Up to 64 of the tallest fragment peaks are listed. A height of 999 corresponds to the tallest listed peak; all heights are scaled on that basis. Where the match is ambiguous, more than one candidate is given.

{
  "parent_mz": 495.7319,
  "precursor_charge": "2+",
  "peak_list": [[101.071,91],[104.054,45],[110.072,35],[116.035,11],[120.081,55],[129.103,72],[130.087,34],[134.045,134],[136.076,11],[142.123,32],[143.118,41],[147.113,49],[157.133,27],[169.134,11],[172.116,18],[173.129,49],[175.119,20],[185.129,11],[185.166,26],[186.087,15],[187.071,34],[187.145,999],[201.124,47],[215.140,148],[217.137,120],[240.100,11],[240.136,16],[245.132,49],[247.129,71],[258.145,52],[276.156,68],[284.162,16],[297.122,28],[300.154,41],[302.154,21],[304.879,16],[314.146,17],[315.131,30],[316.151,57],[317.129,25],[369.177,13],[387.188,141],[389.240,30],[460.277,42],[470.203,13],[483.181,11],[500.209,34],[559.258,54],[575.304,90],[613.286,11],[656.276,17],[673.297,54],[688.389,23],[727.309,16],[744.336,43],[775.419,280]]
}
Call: MIGEQNALD (99%)
Calculated mass: 989.4488 Da | Share of listed intensity explained: 22% | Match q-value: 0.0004 | Source protein: 4-diphosphocytidyl-2-C-methyl-D-erythritol kinase (ispE, P37550) | Residues: 281-289 | Residues the ladder does not order: M1-I2, E4-Q5
Matched peaks:
m/z 134.045: y1
m/z 247.129: y2
m/z 245.132: b2
m/z 302.154: b3
m/z 559.258: b5
m/z 673.297: b6
m/z 744.336: b7
m/z 116.035: y1-H2O
m/z 300.154: y3-H2O
m/z 656.276: b6-NH3
m/z 727.309: b7-NH3
m/z 217.137: a2
m/z 101.071: imm Q
m/z 104.054: imm M

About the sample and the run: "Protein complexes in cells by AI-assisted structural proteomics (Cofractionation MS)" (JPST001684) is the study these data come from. Species of origin: Bacillus subtilis subsp. subtilis str. 168. Cleavage enzyme: trypsin. Spectra were acquired on Q Exactive.